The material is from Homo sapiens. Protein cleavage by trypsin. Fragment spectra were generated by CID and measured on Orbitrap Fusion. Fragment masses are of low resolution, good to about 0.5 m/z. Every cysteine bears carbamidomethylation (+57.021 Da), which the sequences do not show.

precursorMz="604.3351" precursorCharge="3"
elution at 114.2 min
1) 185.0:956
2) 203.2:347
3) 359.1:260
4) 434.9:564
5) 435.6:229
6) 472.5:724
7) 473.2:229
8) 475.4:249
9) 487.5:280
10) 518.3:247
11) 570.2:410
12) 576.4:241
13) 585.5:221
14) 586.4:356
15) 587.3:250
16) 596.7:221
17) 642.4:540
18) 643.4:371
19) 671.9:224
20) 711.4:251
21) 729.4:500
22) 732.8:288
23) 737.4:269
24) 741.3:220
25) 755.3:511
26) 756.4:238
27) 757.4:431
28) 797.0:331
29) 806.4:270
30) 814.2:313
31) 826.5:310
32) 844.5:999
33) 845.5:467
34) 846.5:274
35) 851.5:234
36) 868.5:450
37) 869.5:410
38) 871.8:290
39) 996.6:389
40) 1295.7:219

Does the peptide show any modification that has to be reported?
No.

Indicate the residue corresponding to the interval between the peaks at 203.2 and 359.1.
Observed 155.9, residue mass 156.1, matched to arginine (R).

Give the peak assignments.
203.2 = y2; 359.1 = y3; 434.9 = b8++; 472.5 = y9++; 475.4 = b9-H2O++; 576.4 = b11-H2O++; 585.5 = y5 or b11++; 642.4 = y6; 711.4 = y7-H2O; 729.4 = y7; 737.4 = b7-H2O; 755.3 = b7; 756.4 = b7 13C; 844.5 = y8; 845.5 = y8 13C; 851.5 = b8-NH3; 868.5 = b8

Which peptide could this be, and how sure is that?
QPVTVTELVDSGILRPS
Probability correct: 99%
Alternative assignments: none

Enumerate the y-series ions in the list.
y2, y3, y6, y7, y8 and y9.

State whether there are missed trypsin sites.
Zero.

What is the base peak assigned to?
The peak at m/z 844.5 belongs to y8, i.e. the last 8 residues (DSGILRPS), charge 1+.